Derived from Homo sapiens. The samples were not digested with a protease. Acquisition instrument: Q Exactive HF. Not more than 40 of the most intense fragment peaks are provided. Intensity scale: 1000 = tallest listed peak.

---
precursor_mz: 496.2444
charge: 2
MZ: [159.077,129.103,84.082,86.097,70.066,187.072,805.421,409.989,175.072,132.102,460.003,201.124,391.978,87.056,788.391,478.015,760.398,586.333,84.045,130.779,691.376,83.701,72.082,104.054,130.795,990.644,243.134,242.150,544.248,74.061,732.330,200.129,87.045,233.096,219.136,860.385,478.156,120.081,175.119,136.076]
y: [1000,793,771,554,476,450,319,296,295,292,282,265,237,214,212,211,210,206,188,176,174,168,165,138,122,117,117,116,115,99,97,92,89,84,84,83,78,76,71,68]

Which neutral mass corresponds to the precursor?
Computed: 990.474 Da. Method: (m/z − 1.00728) × 2.

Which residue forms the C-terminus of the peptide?
Residue: leucine or isoleucine (L/I).

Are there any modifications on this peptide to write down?
Modifications to report: none.

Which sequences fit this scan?
DANSRTSQL, probability 99%

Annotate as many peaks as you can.
y1	132.102
y6	691.376
y7	805.421
b2	187.072
b5	544.248
b7	732.330
b8	860.385
y2-H2O	242.150
y2-NH3	243.134
y5-H2O	586.333
y7-NH3	788.391
a2	159.077
imm. T	74.061
imm. Q-NH3	84.045
imm. L/I	86.097
imm. N	87.056